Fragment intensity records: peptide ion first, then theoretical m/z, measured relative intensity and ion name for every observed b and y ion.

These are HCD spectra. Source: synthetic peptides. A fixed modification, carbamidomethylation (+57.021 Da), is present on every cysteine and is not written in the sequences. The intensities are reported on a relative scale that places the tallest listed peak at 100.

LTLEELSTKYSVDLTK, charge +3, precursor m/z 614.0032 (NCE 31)
147.113: 19 = y1+, 215.139: 44 = b2+, 248.160: 13 = y2+, 361.245: 12 = y3+, 476.271: 4 = y4+, 571.309: 4 = y10++, 575.340: 3 = y5+, 586.308: 3 = b5+,
627.851: 11 = y11++, 662.372: 14 = y6+, 692.372: 32 = y12++, 756.893: 37 = y13++, 813.435: 100 = y14++, 825.435: 21 = y7+, 863.959: 55 = y15++, 953.530: 8 = y8+,
1054.578: 8 = y9+, 1141.610: 19 = y10+, 1254.694: 3 = y11+, 1383.737: 2 = y12+

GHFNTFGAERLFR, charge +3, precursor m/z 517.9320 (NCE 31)
175.119: 6 = y1+, 195.088: 47 = b2+, 296.190: 1 = y4++, 322.187: 1 = y2+, 342.156: 7 = b3+, 424.741: 2 = y7++, 498.275: 3 = y8++, 548.799: 6 = y9++,
605.820: 31 = y10++, 679.354: 100 = y11++

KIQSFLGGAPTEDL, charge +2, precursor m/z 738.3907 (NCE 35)
132.102: 34 = y1+, 242.186: 4 = b2+, 247.129: 49 = y2+, 370.245: 18 = b3+, 376.171: 9 = y3+, 387.729: 2 = b7++, 416.240: 2 = b8++, 451.758: 2 = b9++,
457.277: 6 = b4+, 477.219: 8 = y4+, 574.272: 100 = y5+, 604.345: 14 = b5+, 645.309: 7 = y6+, 717.429: 19 = b6+, 759.352: 2 = y8+, 774.451: 11 = b7+,
831.472: 20 = b8+, 872.436: 1 = y9+, 902.509: 87 = b9+, 1100.610: 4 = b11+, 1229.652: 3 = b12+, 1344.679: 4 = b13+

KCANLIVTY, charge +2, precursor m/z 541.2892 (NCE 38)
182.081: 100 = y1+, 283.129: 75 = y2+, 289.133: 4 = b2+, 474.213: 15 = b4+, 587.297: 78 = b5+, 700.381: 51 = b6+, 799.449: 18 = b7+

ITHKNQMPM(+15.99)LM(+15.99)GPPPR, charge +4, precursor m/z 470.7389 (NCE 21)
175.119: 2 = y1+, 215.139: 7 = b2+, 233.642: 18 = y4++, 262.153: 8 = y5++, 272.172: 4 = y2+, 335.671: 12 = y6++, 366.513: 14 = b9+++, 369.224: 37 = y3+,
392.213: 2 = y7++, 404.207: 6 = b10+++, 427.221: 8 = b7++, 453.219: 33 = b11+++, 466.277: 39 = y4+, 472.226: 20 = b12+++, 475.747: 4 = b8++, 514.257: 11 = y9++,
523.299: 100 = y5+, 549.265: 60 = b9++, 555.939: 14 = y14+++, 589.621: 7 = y15+++, 605.807: 82 = b10++, 670.334: 9 = y6+, 679.325: 6 = b11++, 707.836: 30 = b12++,
853.435: 2 = b7+

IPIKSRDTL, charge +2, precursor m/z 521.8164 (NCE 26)
211.144: 9 = b2+, 233.150: 1 = y2+, 324.228: 3 = b3+, 360.206: 2 = y6++, 405.745: 2 = b7++, 416.748: 5 = y7++, 452.323: 1 = b4+, 456.269: 4 = b8++,
465.274: 100 = y8++, 591.310: 7 = y5+, 719.405: 13 = y6+, 832.489: 12 = y7+, 929.541: 9 = y8+